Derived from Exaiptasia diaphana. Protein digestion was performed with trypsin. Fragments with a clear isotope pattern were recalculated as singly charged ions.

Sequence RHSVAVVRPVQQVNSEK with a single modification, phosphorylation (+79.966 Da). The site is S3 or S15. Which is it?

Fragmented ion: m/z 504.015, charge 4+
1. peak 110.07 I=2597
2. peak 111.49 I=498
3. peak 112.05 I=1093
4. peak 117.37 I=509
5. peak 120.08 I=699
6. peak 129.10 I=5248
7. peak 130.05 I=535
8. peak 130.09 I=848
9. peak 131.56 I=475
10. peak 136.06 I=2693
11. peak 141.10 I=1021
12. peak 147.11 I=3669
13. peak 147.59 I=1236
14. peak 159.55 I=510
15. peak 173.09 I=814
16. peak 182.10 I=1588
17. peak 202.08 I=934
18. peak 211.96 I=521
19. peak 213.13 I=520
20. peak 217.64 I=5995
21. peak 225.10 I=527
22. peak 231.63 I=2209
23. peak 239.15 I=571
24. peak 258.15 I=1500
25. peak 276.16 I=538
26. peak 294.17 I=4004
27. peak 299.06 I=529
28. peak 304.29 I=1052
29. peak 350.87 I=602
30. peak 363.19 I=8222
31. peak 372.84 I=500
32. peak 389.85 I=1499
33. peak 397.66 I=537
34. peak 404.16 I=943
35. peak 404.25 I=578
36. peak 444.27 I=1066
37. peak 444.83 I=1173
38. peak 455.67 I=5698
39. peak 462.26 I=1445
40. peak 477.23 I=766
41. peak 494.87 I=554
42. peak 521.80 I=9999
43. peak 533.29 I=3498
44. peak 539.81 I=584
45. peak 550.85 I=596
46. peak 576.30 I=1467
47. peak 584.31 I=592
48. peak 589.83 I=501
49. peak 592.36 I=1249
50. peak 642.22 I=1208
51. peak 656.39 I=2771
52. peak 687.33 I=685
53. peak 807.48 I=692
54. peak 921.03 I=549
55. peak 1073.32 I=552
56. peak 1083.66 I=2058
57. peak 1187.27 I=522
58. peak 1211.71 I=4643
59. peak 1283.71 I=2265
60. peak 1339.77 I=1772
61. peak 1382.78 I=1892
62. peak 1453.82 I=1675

S3 is the modified position, so the peptide reads RHS[Phospho]VAVVRPVQQVNSEK. The ion evidence from y_11 at 1283.71, y_12 at 1382.78 and y_13 at 1453.82 matches a modified S3 and not a modification on S15.

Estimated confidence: high, 99%
Fragment annotation: 147.11 is y_1, 276.16 is y_2, 363.19 is y_3, 182.10 is y_3 2+, 477.23 is y_4, 576.30 is y_5, 1283.71 is y_11, 1382.78 is y_12, 1453.82 is y_13, 294.17 is b_2, 147.59 is b_2 2+, 129.10 is y_1-H2O, 130.09 is y_1-NH3, 258.15 is y_2-H2O, 173.09 is y_3-H2O 2+, 687.33 is y_6-NH3, 584.31 is y_10-NH3 2+, 462.26 is b_4-H3PO4, 231.63 is b_4-H3PO4 2+, 533.29 is b_5-H3PO4, 444.27 is b_8-H3PO4 2+, 1083.66 is b_10-H3PO4, 1211.71 is b_11-H3PO4, 1339.77 is b_12-H3PO4, 202.08 is internal-NS, 110.07 is imm(H)